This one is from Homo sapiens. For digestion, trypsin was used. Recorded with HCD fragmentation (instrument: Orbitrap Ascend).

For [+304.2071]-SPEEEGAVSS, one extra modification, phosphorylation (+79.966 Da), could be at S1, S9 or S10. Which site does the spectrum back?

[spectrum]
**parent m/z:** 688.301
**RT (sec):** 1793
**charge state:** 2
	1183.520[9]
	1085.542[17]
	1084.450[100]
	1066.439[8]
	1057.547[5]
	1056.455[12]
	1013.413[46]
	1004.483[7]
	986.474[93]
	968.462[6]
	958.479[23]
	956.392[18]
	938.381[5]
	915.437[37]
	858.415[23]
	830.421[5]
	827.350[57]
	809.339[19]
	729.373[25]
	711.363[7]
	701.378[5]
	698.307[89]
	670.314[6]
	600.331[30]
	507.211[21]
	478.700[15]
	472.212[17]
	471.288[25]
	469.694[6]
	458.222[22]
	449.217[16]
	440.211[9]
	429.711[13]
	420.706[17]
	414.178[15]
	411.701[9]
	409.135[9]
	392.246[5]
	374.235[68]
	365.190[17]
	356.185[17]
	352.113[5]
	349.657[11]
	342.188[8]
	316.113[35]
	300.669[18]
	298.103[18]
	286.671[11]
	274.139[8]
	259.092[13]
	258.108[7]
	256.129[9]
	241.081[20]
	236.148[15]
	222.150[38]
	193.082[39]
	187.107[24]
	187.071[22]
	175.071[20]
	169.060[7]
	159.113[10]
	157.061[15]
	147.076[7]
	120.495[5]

The signal assigned to b3 at 698.307, b4 at 827.350 and b7 at 1084.450 is compatible with S1 and not with S9. Placement on S1 fits b3 at 698.307, b4 at 827.350 and b7 at 1084.450; placement on S10 does not. Answer: S1 ([+304.2071]-S[+79.9663]PEEEGAVSS).

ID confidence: almost certain, 99%
Labelled peaks:
193.08: y2
472.21: b1
698.31: b3
827.35: b4
956.39: b5
1013.41: b6
1084.45: b7
1183.52: b8
175.07: y2-H2O
274.14: y3-H2O
471.29: b2-H3PO4
600.33: b3-H3PO4
729.37: b4-H3PO4
809.34: b4-H2O
858.42: b5-H3PO4
938.38: b5-H2O
915.44: b6-H3PO4
986.47: b7-H3PO4
1066.44: b7-H2O
1085.54: b8-H3PO4
670.31: a3
1056.46: a7
159.11: internal VS-CO
169.06: internal EG-H2O
187.07: internal EG
187.11: internal VS
241.08: internal EE-H2O
258.11: internal EGA
259.09: internal EE
298.10: internal EEG-H2O
316.11: internal EEG